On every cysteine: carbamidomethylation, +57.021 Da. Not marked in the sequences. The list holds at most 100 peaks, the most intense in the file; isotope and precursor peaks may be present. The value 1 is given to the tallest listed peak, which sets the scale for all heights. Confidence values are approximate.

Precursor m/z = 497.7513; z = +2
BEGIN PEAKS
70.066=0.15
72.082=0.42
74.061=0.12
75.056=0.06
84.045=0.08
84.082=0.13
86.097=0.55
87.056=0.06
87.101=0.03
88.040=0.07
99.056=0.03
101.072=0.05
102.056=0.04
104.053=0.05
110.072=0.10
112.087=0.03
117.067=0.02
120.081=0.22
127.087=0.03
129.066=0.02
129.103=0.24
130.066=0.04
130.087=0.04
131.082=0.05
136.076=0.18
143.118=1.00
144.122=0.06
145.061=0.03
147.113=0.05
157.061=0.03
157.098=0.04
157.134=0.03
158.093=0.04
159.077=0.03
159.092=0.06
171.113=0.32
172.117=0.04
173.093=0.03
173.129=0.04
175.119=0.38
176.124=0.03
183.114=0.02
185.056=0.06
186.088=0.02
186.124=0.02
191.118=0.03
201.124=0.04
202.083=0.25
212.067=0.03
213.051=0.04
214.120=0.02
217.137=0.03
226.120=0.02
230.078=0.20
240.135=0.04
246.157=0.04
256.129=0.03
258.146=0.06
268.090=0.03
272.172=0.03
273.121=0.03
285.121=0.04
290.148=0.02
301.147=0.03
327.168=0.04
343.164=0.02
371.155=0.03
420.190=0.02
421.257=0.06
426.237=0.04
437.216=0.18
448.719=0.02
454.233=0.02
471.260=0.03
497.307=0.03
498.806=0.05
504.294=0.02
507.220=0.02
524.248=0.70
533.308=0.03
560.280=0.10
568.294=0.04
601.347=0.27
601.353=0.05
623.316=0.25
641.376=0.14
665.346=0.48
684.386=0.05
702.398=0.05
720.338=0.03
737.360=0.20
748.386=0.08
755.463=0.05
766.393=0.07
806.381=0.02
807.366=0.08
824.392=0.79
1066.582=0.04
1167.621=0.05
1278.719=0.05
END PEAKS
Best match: GISNVSFDR - 99%
Bond coverage: 7 of 8 | From protein: Large ribosomal subunit protein uL18 (rplR, A0A232FY28) | Neutral mass: 993.488 Da | Residues whose order the peaks leave open: G1-I2
What each peak is: [(72.082, "V immonium"), (86.097, "L/I immonium"), (87.056, "N immonium"), (87.101, "L/I immonium M+1"), (88.040, "D immonium"), (112.087, "R-NH3 immonium"), (120.081, "F immonium"), (143.118, "a2"), (144.122, "a2 M+1"), (158.093, "y1-NH3"), (171.113, "b2"), (172.117, "b2 M+1"), (173.129, "int IS-CO"), (175.119, "y1"), (176.124, "y1 M+1"), (183.114, "int IS-H2O"), (186.124, "int NV-CO"), (201.124, "int IS"), (202.083, "int SN"), (214.120, "int NV"), (240.135, "b3-H2O"), (258.146, "b3"), (273.121, "y2-NH3"), (290.148, "y2"), (420.190, "y3-NH3"), (437.216, "y3"), (454.233, "b5-NH3"), (471.260, "b5"), (507.220, "y4-NH3"), (524.248, "y4"), (623.316, "y5"), (720.338, "y6-NH3"), (737.360, "y6"), (806.381, "y7-H2O"), (807.366, "y7-NH3"), (824.392, "y7")]

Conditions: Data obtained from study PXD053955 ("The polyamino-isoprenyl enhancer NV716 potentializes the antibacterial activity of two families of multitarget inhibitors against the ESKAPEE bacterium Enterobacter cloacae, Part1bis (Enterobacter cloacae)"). The sample was prepared from Enterobacter cloacae. Sample details: strain: ATCC 23355; material: cell lysate; extract: streptavidin enrichment of click-labelled proteins. Enzymatic digestion was performed using trypsin. The mass spectrometer was Q Exactive Plus. Processing: isotope clusters collapsed and converted to charge 1; other peaks left as measured.